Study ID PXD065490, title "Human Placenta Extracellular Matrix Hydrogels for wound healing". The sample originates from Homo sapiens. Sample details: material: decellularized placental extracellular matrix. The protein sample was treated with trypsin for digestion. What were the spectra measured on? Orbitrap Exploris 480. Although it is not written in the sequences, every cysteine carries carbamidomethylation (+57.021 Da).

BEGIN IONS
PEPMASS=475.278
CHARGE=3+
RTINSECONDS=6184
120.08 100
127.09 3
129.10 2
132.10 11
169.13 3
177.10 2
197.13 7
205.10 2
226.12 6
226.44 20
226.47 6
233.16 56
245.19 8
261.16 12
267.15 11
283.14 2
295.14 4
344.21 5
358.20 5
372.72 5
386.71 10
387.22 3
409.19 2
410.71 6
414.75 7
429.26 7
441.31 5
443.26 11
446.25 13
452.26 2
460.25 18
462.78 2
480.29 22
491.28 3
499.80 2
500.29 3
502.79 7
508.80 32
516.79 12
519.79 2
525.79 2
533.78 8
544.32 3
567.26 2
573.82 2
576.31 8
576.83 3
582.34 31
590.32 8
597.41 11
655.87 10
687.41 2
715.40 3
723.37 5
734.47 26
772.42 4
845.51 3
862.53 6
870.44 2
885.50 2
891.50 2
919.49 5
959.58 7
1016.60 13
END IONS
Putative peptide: LFFGPQHRPVIL - 99%
Chemical formula: C70H106N18O14
Monoisotopic mass: 1422.8136 Da
Backbone bonds with an ion: 10 of 11
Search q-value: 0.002
Precursor neutral mass: 1422.812 Da
Cleavage: one end was not made by the enzyme
Residues whose order the peaks leave open: P9-V10
Explained peaks:
120.08	Imm-F
132.10	y1
169.13	int. PV-CO
177.10	int. FG-CO
197.13	int. PV
205.10	int. FG
226.12	int. PQ
233.16	a2
245.19	y2
261.16	b2
267.15	int. FF-CO
283.14	int. GPQ
295.14	int. FF
441.31	y4
480.29	y8 2+
500.29	y9-NH3 2+
508.80	y9 2+
573.82	y10-NH3 2+
582.34	y10 2+
590.32	b10 2+
597.41	y5
655.87	y11 2+
715.40	int. PQHRPV
734.47	y6
862.53	y7
959.58	y8
1016.60	y9